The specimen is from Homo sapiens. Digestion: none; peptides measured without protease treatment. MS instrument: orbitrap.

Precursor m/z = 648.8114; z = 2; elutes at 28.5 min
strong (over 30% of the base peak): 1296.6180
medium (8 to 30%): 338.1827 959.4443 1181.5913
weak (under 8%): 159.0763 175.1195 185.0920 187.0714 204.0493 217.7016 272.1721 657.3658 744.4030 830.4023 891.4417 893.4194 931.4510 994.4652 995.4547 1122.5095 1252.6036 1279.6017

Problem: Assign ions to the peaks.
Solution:
| m/z | ion |
|---|---|
| 175.1195 | y1 +R |
| 338.1827 | y2 +Y |
| 1181.5913 | y10 |
| 187.0714 | b2 +DA |
| 830.4023 | b8 |
| 959.4443 | b9 +E |
| 1122.5095 | b10 +Y |
| 893.4194 | y7-NH3 |
| 994.4652 | y8-NH3 |
| 159.0763 | a2 |
| 931.4510 | a9 |
| 1296.6180 | precursor |

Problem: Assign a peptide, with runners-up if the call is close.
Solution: DAVTGRTEEYR
Match confidence: 99%